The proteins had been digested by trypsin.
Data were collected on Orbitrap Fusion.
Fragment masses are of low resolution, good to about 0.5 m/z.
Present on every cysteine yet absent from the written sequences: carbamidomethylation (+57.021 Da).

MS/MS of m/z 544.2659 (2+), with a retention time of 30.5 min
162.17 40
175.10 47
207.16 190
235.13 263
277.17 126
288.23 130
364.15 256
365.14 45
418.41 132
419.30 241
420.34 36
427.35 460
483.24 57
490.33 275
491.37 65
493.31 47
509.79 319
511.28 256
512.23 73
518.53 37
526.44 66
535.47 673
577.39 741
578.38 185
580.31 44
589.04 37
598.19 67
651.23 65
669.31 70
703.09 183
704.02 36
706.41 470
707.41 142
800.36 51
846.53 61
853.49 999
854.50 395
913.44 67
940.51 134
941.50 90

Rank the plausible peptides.
#1 FSFESAMLR: 0.99

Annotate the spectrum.
175.10 y1+ | 207.16 a2+ | 235.13 b2+ | 288.23 y2+ | 364.15 b3-H2O+ | 365.14 b3-H2O+ 13C | 418.41 y7-H2O++ | 419.30 y3+ | 420.34 y3+ 13C | 427.35 y7++ | 483.24 a4+ | 490.33 y4+ | 491.37 y4+ 13C | 493.31 b4-H2O+ | 511.28 b4+ | 512.23 b4+ 13C | 535.47 prec-H2O++ | 577.39 y5+ | 578.38 y5+ 13C | 580.31 b5-H2O+ | 598.19 b5+ | 651.23 b6-H2O+ | 669.31 b6+ | 706.41 y6+ | 707.41 y6+ 13C | 800.36 b7+ | 853.49 y7+ | 854.50 y7+ 13C | 913.44 b8+ | 940.51 y8+ | 941.50 y8+ 13C

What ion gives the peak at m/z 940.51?
The signal at m/z 940.51 is annotated y8+: the last 8 residues (SFESAMLR), charge 1+.

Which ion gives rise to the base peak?
The ion observed at m/z 853.49 is y7+. It represents the last 7 residues (FESAMLR), charge 1+.

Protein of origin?
Aspartate carbamoyltransferase (pyrB, A0AAC9W2I9), residues 57 to 65.

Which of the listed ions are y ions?
y1, y2, y3, y4, y5, y6, y7 and y8.